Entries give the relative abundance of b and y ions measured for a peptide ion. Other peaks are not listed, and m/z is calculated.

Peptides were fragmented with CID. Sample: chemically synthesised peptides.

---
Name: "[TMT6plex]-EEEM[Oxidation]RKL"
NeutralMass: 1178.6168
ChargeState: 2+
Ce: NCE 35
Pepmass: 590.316
mzs: [359.213, 416.298, 460.721, 488.255, 524.768, 563.333, 617.298, 692.376, 764.333, 821.419, 920.435]
intensities: [26.0, 7.0, 16.0, 47.0, 5.0, 59.0, 67.0, 38.0, 100.0, 31.0, 2.0]
annotation: ["b1", "y3", "b5^2", "b2", "b6^2", "y4", "b3", "y5", "b4", "y6", "b5"]

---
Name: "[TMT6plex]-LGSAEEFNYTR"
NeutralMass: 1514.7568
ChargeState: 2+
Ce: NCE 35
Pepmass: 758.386
mzs: [276.167, 343.254, 400.276, 439.230, 487.308, 515.235, 553.273, 558.345, 587.262, 687.387, 700.341, 816.430, 829.384, 958.427, 963.498, 1029.464, 1077.541, 1116.496, 1173.517, 1240.605, 1341.652]
intensities: [3.0, 32.0, 16.0, 7.0, 22.0, 1.0, 8.0, 22.0, 1.0, 70.0, 82.0, 100.0, 50.0, 16.0, 30.0, 18.0, 43.0, 18.0, 88.0, 20.0, 22.0]
annotation: ["y2", "b1", "b2", "y3", "b3", "y8^2", "y4", "b4", "y10^2", "b5", "y5", "b6", "y6", "y7", "b7", "y8", "b8", "y9", "y10", "b9", "b10"]

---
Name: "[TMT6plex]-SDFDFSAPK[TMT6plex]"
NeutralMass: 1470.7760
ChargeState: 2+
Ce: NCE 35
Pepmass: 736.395
mzs: [317.202, 376.276, 432.229, 473.328, 544.366, 579.298, 631.398, 694.325, 778.466, 841.393, 893.493, 928.425, 999.462, 1040.561, 1096.515, 1155.588]
intensities: [5.0, 10.0, 37.0, 74.0, 12.0, 7.0, 17.0, 100.0, 81.0, 16.0, 9.0, 19.0, 40.0, 35.0, 1.0, 7.0]
annotation: ["b1", "y1", "b2", "y2", "y3", "b3", "y4", "b4", "y5", "b5", "y6", "b6", "b7", "y7", "b8", "y8"]

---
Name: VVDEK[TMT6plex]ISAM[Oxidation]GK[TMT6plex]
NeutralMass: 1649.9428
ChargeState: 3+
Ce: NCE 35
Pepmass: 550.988
mzs: [188.642, 199.144, 217.152, 290.670, 314.171, 326.189, 369.704, 376.276, 400.739, 426.247, 433.297, 443.214, 457.281, 500.797, 536.316, 580.333, 604.875, 609.834, 638.344, 651.370, 669.397, 726.910, 738.402, 776.444, 800.472, 851.486, 913.556, 1000.588, 1071.625]
intensities: [1.3, 5.1, 2.6, 29.5, 5.1, 29.5, 35.9, 47.5, 33.3, 16.7, 89.8, 46.2, 62.8, 55.1, 100.0, 94.9, 25.6, 35.9, 18.0, 80.8, 18.0, 51.3, 98.7, 5.1, 14.1, 20.5, 33.3, 12.8, 6.4]
annotation: ["y1^2", "b2", "y2^2", "y3^2", "b3", "y4^2", "y5^2", "y1", "b5^2", "y6^2", "y2", "b4", "b6^2", "b7^2", "b8^2", "y3", "y7^2", "b9^2", "b10^2", "y4", "y8^2", "y9^2", "y5", "y10^2", "b5", "y6", "b6", "b7", "b8"]

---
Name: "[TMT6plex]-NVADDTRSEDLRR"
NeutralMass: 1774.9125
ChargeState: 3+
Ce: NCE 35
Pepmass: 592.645
mzs: [175.119, 344.213, 443.282, 444.304, 514.319, 516.781, 544.780, 559.331, 574.294, 609.302, 629.346, 667.326, 723.357, 744.373, 775.406, 801.408]
intensities: [6.1, 1.0, 2.0, 12.2, 2.0, 97.9, 2.0, 5.1, 24.5, 6.1, 28.6, 43.9, 2.0, 100.0, 1.0, 24.5]
annotation: ["y1", "b1", "b2", "y3", "b3", "y8^2", "b8^2", "y4", "y9^2", "b9^2", "b4", "y11^2", "b11^2", "b5", "y6", "b12^2"]